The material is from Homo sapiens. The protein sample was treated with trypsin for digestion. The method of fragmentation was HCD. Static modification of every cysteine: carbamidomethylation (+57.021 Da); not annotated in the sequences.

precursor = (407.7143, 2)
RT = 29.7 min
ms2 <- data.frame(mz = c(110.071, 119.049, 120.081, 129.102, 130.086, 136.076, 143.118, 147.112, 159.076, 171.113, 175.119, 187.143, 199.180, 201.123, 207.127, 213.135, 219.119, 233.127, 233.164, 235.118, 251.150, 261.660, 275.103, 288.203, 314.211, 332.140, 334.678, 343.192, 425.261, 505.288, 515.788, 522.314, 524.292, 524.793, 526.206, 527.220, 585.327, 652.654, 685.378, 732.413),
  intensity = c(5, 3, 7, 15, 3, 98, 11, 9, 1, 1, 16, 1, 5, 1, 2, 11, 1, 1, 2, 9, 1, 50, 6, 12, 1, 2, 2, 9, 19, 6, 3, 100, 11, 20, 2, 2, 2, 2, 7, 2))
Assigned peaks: imm H = 110.071, imm Y = 136.076, y_1+ = 175.119, int(PH) = 235.118, int(HL) = 251.150, y_4++ = 261.660, b_2-H2O+ = 275.103, y_2+ = 288.203, y_5-NH3++ = 334.678, y_5++ = 343.192, y_3+ = 425.261, y_4-NH3+ = 505.288, y_4+ = 522.314, b_4+ = 527.220, y_5+ = 685.378
Peptide call: [Acetyl]-SYPHLR, probability 99%
Monoisotopic mass: 813.4133 Da
Error: +0.9 ppm
Share of listed intensity explained: 74%
Protein: Annexin A6 (ANXA6, P08133)
Protein positions: 555-560
Taxon: Homo sapiens
Order taken from the database: none